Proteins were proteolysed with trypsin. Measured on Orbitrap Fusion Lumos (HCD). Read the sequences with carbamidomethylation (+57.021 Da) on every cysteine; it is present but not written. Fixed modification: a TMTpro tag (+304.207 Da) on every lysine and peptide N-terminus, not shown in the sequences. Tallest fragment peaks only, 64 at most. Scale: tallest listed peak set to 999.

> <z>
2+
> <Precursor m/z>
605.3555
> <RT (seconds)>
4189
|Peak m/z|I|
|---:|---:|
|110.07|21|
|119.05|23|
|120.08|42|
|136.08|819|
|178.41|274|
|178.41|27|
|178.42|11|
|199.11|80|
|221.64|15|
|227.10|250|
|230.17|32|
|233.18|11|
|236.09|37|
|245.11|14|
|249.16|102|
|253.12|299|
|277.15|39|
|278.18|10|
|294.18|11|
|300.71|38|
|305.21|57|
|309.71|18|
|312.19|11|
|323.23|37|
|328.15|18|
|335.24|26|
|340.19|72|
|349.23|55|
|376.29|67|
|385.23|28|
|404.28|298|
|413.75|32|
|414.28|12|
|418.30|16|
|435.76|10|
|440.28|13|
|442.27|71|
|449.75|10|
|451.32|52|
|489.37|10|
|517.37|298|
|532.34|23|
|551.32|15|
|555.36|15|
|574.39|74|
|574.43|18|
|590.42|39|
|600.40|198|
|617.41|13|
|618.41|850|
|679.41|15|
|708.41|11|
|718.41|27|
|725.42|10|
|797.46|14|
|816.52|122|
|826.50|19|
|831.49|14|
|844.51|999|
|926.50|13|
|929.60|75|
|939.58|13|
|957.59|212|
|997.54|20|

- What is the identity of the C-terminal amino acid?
  Alanine [A].

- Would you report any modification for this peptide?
  No, there is none to report.

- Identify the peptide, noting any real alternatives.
  VLTPELYA
Assignment confidence: 0.95
Other possibilities: none found

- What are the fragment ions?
  b(5) (844.51), b(3) (618.41), imm(Y) (136.08), y(2) (253.12), b(1) (404.28), b(2) (517.37), internal PE (227.10), b(6) (957.59), b(3)-H2O (600.40), a(5) (816.52), internal LY-CO (249.16), internal TP (199.11), a(6) (929.60), internal PEL (340.19), a(1) (376.29), cleaved tag (305.21), internal LY (277.15), a(3) (590.42), b(5)-H2O (826.50), internal TPE (328.15), b(6)-H2O (939.58), internal LTP (312.19), internal LTP-H2O (294.18), a(2) (489.37)

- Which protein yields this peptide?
  Creatine kinase B-type (CKB, P12277), residues 33 to 40.

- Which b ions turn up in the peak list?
  b1, b2, b3, b5 and b6.

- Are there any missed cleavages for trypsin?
  Count: 0.